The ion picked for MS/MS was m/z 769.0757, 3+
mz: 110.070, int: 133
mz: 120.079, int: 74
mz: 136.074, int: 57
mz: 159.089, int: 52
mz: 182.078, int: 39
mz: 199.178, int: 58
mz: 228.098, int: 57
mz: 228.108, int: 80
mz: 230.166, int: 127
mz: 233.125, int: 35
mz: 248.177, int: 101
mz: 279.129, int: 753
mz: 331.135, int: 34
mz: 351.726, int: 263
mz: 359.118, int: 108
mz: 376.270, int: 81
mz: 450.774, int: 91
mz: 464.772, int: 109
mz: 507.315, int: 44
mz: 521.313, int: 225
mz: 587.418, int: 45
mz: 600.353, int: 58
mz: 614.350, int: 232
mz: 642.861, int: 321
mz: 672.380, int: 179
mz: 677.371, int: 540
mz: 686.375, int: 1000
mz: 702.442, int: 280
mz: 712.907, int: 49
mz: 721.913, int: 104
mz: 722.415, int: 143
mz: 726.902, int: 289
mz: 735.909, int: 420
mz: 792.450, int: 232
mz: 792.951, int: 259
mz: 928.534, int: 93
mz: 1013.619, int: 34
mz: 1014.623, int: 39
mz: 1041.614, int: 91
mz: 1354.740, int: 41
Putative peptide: [TMT6plex]-K[TMT6plex]DPELWGSVLLESNPY [99%]
Modified residues: a TMT 6/10/11-plex tag on the N-terminus and a TMT 6/10/11-plex tag on K1
Calculated mass: 2304.2407 Da
Precursor error: -15.4 ppm
Cleavages seen: 11 of 15
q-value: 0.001
Observed mass: 2304.205 Da
Specificity: one end was not made by the enzyme
Order not fixed by the main ion series: P3-E4, L11-N14
Fragment assignments: 136.074: imm. Y, 159.089: imm. W, 182.078: y1, 230.166: whole tag, 279.129: y2, 331.135: internal-WGS, 351.726: b2++, 464.772: b4++, 521.313: b5++, 587.418: b1, 614.350: b6++, 642.861: b7++, 677.371: b8-H2O++, 686.375: b8++, 702.442: b2, 726.902: b9-H2O++, 735.909: b9++, 792.450: b10++, 792.951: b10++ M+1, 928.534: b4, 1013.619: a5, 1014.623: a5 M+1, 1041.614: b5

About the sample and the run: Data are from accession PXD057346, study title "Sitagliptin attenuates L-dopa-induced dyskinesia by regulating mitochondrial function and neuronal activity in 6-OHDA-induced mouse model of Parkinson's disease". The material is from Mus musculus. Recorded for this sample: run type: fraction series; material: striatum; mixed conditions: vehicle + L-dopa and sitagliptin + L-dopa; fraction: fraction 07. The peptides result from digestion with trypsin. The measurements used Orbitrap Exploris 240 as the mass spectrometer and HCD for fragmentation.